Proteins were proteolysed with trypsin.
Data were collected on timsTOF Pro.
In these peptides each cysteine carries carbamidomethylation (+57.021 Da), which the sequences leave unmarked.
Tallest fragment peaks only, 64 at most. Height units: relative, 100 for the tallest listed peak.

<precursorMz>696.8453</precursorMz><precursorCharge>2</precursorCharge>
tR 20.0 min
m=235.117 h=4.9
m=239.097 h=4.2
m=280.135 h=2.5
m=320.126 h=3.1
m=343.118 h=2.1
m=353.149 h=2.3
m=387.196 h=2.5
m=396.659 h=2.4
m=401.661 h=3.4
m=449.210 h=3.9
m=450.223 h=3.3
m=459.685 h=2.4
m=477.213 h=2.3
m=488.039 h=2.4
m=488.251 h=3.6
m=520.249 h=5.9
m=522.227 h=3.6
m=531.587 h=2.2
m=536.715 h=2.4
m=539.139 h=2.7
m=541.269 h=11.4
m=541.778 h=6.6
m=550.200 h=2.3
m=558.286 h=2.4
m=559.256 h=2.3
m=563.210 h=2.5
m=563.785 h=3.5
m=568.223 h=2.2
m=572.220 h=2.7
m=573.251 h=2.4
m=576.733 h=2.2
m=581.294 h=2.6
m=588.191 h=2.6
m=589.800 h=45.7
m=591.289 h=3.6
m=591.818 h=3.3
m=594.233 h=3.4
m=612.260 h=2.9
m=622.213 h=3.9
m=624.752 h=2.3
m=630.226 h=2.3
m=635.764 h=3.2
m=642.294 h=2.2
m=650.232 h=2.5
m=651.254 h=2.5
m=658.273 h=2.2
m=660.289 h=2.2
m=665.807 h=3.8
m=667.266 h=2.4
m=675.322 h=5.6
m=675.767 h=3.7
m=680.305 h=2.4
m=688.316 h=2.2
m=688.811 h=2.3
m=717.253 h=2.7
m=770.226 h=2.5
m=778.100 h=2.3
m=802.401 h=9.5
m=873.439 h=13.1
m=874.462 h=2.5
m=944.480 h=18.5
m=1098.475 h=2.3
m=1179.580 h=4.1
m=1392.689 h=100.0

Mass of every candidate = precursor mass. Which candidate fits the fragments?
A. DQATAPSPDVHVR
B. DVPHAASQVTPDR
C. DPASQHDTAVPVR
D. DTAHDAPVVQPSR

Final answer: B, DVPHAASQVTPDR. Matched b and y ions: 0 for A, 10 for B, 0 for C and 0 for D.

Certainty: 0.99
Ion assignments: 387.196 (y_3) | 449.210 (b_4) | 488.251 (y_4) | 520.249 (b_5) | 541.269 (y_10++) | 581.294 (y_11-NH3++) | 589.800 (y_11++) | 591.289 (b_6) | 802.401 (y_7) | 873.439 (y_8) | 944.480 (y_9) | 1392.689 (precursor)